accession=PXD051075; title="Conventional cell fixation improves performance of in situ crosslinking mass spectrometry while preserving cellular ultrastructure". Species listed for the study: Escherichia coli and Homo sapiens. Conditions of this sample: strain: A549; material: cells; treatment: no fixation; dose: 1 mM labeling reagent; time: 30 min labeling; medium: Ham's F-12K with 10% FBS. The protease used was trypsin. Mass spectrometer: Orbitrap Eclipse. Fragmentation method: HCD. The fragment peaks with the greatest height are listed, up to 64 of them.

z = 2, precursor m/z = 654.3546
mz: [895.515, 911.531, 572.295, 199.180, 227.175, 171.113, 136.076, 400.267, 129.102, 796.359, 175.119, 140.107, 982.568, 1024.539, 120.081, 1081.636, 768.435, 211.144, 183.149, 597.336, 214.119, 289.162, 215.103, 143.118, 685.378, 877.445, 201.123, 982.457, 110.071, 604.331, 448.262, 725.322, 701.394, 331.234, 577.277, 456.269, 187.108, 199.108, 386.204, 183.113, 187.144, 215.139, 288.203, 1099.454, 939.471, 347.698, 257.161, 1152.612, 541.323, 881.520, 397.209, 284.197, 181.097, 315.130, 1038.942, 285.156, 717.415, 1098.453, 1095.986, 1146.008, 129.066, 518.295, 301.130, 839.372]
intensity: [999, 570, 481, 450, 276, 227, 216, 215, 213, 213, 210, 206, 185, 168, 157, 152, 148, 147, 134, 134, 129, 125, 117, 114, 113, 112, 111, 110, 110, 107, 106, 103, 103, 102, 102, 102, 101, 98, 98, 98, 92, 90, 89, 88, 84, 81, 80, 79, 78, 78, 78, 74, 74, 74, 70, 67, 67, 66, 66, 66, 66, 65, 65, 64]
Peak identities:
331.23 → y2+ +K(+56.03)K
604.33 → y5+ +SAD
717.42 → y6+ +L
877.45 → y7+ +C(+57.02)
171.11 → b2+ +AV
284.20 → b3+ +I
129.10 → y1-H2O+
572.30 → b10-H2O++
143.12 → a2+
120.08 → Imm-F
Interpretation: AVIFC(+57.02)LSADK(+56.03)K [probable, 90%]
Formula: C59H98N14O17S
Monoisotopic mass: 1306.6955 Da
Error: -0.7 ppm
Explained intensity: 17%
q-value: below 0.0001
Source protein: Destrin (DSTN, P60981)
Residues: 35-45
Protein's organism: Homo sapiens
Residues the ladder does not order: A1-V2, S7-D9, K10-K11